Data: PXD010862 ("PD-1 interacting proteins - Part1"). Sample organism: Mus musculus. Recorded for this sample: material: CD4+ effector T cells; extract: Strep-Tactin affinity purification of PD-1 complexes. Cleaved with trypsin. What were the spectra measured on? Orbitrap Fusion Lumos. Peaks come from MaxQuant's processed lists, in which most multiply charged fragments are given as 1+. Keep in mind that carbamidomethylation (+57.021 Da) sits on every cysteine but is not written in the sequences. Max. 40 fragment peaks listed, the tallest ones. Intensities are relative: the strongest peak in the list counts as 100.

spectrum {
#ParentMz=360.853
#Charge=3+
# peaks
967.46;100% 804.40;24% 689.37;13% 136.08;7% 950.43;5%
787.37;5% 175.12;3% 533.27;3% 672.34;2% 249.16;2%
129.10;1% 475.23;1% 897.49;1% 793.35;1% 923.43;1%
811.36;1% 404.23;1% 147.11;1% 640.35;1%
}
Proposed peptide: IYDREQTR
Estimated confidence: almost certain, 99%
Modifications: none
Calculated mass: 1079.5360 Da
Matched intensity: 95%
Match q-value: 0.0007
Observed mass: 1079.537 Da
Marked peaks:
mz,ion
967.46,y7
804.40,y6
689.37,y5
136.08,Y immonium
950.43,y7-NH3
787.37,b6-H2O
175.12,y1
533.27,y4
672.34,y5-NH3
249.16,a2
475.23,y7-H2O²⁺
404.23,y3